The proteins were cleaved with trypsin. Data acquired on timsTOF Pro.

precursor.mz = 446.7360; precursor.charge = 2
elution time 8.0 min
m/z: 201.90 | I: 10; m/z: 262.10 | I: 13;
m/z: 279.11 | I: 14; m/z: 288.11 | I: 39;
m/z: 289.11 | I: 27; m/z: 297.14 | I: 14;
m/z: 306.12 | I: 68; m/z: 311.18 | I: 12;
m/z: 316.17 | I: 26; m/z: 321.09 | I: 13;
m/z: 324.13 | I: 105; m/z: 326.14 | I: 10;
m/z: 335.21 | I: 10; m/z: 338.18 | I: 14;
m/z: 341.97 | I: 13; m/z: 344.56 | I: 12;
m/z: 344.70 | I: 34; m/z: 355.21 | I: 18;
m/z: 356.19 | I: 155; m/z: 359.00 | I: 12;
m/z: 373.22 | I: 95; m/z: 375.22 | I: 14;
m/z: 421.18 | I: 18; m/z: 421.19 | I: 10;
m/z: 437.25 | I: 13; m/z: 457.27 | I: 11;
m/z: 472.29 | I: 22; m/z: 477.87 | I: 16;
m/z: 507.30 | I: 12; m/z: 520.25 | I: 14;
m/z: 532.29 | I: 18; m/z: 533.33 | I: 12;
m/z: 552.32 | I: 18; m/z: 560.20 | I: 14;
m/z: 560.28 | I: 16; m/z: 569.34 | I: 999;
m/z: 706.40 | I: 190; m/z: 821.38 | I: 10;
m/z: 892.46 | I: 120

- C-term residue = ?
  Arginine, symbol R.

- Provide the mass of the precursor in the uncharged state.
  891.457 Da, found by subtracting 1.00728 from the m/z and multiplying the difference by 2.

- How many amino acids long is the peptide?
  Number of residues: 8.

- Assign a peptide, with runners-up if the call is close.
  * GEHPVPTR (99%)

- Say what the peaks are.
  373.22 [y3 +PTR], 472.29 [y4 +V], 569.34 [y5 +P], 706.40 [y6 +H], 324.13 [b3 +GEH], 421.18 [b4 +P], 520.25 [b5 +V], 355.21 [y3-H2O], 356.19 [y3-NH3], 552.32 [y5-NH3], 344.70 [y6-H2O++], 306.12 [b3-H2O], 892.46 [precursor]

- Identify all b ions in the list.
  b3, b4 and b5.

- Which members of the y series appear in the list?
  y3, y4, y5 and y6.

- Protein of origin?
  Hbd, 3-hydroxybutyryl-CoA dehydrogenase (hbd, Q57AT5), residues 284 to 291.